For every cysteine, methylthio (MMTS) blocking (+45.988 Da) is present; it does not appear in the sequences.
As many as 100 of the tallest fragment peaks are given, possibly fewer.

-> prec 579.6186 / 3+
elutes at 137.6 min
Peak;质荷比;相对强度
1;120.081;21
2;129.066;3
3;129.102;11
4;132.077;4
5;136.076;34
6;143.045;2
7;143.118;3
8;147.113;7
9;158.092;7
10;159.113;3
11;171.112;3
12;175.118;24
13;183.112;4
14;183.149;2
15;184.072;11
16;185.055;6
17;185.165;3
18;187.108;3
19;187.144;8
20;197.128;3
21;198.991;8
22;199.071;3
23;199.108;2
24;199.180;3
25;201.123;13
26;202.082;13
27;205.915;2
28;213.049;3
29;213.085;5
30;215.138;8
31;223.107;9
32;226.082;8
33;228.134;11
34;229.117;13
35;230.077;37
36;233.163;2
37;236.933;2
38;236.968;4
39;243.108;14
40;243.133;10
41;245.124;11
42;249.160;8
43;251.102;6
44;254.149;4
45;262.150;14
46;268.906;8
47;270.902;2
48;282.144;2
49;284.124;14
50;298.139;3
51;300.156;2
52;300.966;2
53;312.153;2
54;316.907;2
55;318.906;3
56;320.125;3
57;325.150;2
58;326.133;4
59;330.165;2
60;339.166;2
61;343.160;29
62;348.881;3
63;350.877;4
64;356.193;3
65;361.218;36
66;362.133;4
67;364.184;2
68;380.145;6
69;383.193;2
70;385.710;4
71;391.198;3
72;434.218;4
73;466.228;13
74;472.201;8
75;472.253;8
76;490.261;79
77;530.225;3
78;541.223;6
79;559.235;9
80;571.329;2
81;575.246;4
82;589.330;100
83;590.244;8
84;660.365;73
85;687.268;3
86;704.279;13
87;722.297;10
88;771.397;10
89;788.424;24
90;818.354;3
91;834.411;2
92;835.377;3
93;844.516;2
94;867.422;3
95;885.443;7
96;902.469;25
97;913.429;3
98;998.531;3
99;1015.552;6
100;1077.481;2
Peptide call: NDLESYLNQAVEVSR (confidence 99%)
Intensity explained: 75% | Bonds covered: 13 of 14 | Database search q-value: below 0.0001 | Protein match: Multifunctional protein URA2 (URA2, P07259) | Location: 1152-1166 | Species: Saccharomyces cerevisiae | Order taken from the database: N1-D2
Marked peaks: Imm-Y (136.076); int AV-CO (143.118); y1-NH3 (158.092); int VS-CO (159.113); int AV (171.112); y1 (175.118); int VS (187.108); int DL-CO (201.123); a2 (202.082); b2-NH3 (213.049); int LE-CO (215.138); int SY-CO (223.107); int LN (228.134); int DL (229.117); b2 (230.077); int NQ (243.108); int LE (243.133); y2-NH3 (245.124); int SY (251.102); y2 (262.150); int AVE-H2O (282.144); int AVE (300.156); int LES-H2O (312.153); b3-H2O (325.150); b3-NH3 (326.133); int LES (330.165); b3 (343.160); int LNQ (356.193); y3 (361.218); int ESY-H2O (362.133); int SYL (364.184); int ESY (380.145); y7-H2O 2+ (385.710); int YLN (391.198); b4 (472.201); y4-H2O (472.253); y4 (490.261); b5-H2O (541.223); b5 (559.235); y5 (589.330); y6 (660.365); b6 (722.297); y7-NH3 (771.397); y7 (788.424); b7-NH3 (818.354); b7 (835.377); y8-NH3 (885.443); y8 (902.469); y9-NH3 (998.531); y9 (1015.552); b9 (1077.481)

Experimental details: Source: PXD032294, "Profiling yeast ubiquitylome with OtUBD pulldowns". The sample is from Saccharomyces cerevisiae. Conditions of this sample: material: whole cell lysate, affinity pulldown eluate; medium: YPD; time: mid-exponential phase. Digestion was done with trypsin. MS instrument: Q Exactive.